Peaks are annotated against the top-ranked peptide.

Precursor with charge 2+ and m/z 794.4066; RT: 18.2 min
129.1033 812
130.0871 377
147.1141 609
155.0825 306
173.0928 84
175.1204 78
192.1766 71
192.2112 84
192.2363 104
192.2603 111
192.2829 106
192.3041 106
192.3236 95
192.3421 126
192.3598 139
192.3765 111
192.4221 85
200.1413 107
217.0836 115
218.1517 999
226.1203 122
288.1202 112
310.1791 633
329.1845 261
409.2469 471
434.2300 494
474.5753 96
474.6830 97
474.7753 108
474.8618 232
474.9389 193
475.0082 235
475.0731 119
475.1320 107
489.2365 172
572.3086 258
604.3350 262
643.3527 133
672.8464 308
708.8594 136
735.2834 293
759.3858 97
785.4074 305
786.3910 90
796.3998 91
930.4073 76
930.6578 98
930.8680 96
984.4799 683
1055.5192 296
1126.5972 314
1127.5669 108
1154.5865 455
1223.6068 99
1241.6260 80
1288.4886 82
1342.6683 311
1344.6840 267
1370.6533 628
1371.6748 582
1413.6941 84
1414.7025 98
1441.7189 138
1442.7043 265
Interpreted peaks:
147.11: y1 +K
218.15: y2 +A
434.23: y4 +SE
604.34: y6 +AV
1344.68: y13
672.85: y13++
173.09: b2 +AT
984.48: b10
1055.52: b11 +A
1154.59: b12 +V
1241.63: b13 +S
1370.65: b14 +E
1441.72: b15 +A
129.10: y1-H2O
130.09: y1-NH3
200.14: y2-H2O
329.18: y3-H2O
155.08: b2-H2O
226.12: b3-H2O
1223.61: b13-H2O
1126.60: a12
1342.67: a14
785.41: precursor-H2O++
217.08: int SE
288.12: int SEA
Candidate sequences:
* ATAPSVRGEDAVSEAK - almost certain
Mods: none; Elemental formula: C65H110N20O26; Theoretical neutral mass: 1586.7900 Da; Precursor error: +5.4 ppm; Bonds covered: 8 of 15; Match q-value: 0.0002; Protein match: Regulator of telomere elongation helicase 1 (RTEL1, Q9NZ71); Position in protein: 763-778; Measured neutral mass: 1586.799 Da

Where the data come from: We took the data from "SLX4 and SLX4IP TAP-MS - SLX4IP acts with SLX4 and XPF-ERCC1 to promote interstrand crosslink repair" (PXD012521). Species: Homo sapiens. Experimental condition: strain: HEK293T; material: cells; treatment: mitomycin C; dose: 100 ng/ml; time: 24 h; extract: tandem affinity purification (streptavidin and S-protein beads). Proteins were digested with trypsin. The measurements used Q Exactive as the mass spectrometer and HCD for fragmentation.